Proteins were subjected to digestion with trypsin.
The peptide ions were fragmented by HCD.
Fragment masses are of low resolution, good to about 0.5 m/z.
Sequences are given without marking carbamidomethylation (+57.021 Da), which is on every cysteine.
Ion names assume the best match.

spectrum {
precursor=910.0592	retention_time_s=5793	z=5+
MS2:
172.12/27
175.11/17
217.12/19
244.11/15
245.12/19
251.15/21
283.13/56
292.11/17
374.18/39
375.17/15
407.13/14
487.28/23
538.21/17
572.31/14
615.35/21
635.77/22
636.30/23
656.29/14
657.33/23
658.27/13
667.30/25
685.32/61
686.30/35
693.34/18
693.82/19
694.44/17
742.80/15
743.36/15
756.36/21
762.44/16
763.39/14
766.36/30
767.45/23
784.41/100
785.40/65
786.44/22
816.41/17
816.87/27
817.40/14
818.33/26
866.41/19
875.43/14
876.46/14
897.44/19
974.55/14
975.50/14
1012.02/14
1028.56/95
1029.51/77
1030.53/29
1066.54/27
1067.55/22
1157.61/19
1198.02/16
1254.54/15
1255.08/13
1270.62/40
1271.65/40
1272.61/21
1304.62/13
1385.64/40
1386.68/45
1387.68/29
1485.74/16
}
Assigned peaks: 175.11 -> y1 | 818.33 -> y6 | 1028.56 -> y8 | 1270.62 -> y10 | 635.77 -> y10^2 | 1385.64 -> y11 | 693.34 -> y11^2 | 816.41 -> y13^2 | 251.15 -> b2 | 538.21 -> b5 | 685.32 -> b6 | 784.41 -> b7 | 1066.54 -> b10 | 656.29 -> b12^2 | 667.30 -> b6-H2O | 766.36 -> b7-H2O | 657.33 -> a6 | 756.36 -> a7 | 1255.08 -> y31^3 or b22-NH3^2 | 686.30 -> b6+i | 785.40 -> b7+i | 1029.51 -> y8+i | 1067.55 -> b10+i
Top candidate: LHTDAFVPGQPFELQFLVLENEYQVFVN(deam)NKPICQFAHR 0.70; LHTDAFVPGQPFELQFLVLENEYQVFVNN(deam)KPICQFAHR 0.15
Same sequence; the site is what is uncertain.
Neutral mass: 4545.260 Da